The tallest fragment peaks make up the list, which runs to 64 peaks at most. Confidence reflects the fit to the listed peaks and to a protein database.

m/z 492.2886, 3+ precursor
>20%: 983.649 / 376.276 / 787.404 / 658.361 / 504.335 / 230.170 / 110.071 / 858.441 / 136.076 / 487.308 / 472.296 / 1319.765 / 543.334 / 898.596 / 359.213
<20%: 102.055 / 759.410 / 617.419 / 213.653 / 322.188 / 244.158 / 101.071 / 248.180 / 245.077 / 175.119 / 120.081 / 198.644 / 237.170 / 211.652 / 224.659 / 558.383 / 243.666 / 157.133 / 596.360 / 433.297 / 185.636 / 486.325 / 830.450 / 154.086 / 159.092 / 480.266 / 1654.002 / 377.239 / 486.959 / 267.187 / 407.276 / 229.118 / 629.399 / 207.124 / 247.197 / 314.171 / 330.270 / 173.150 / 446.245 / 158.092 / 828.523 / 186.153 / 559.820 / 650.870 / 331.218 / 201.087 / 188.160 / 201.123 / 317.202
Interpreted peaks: y1 at 376.276, y2 at 504.335, y3 at 617.419, b1 at 359.213, b2 at 472.296, b3 at 543.334, b4 at 658.361, b5 at 787.404, b6 at 858.441, y2-H2O at 486.325, y2-NH3 at 487.308, y2-NH3++ at 244.158, a1 at 331.218, a5 at 759.410, a6 at 830.450, internal-EA at 201.087, internal-DE at 245.077, internal-EAL at 314.171, imm Q at 101.071, imm E at 102.055, tag ion at 230.170
Proposed peptides:
1. [+229.1629]-ELADEALQK[+229.1629], probability 99%
Mods: a TMT 6/10/11-plex tag on the N-terminus and a TMT 6/10/11-plex tag on K9 | Theoretical neutral mass: 1473.8445 Da | Bond coverage: 8 of 8 | Source protein: Acetyl-coenzyme A synthetase, cytoplasmic (ACSS2, Q9NR19) | Protein positions: 228-236 | Stretches of unproven order: none

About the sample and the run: The sample was obtained from Homo sapiens. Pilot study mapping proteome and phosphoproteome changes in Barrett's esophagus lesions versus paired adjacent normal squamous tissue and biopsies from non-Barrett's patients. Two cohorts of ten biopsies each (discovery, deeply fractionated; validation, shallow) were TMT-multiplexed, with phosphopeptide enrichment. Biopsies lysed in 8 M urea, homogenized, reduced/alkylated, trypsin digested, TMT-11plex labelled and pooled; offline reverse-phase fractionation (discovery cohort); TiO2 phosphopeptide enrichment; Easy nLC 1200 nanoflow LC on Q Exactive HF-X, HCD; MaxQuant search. The sample: material: esophageal biopsy; multiplexed: Barrett's esophagus, paired adjacent normal and non-Barrett's control biopsies. Proteolysis was carried out with trypsin. The mass spectrometer used for acquisition was Q Exactive HF-X. Peaks come from MaxQuant's processed lists, in which most multiply charged fragments are given as 1+.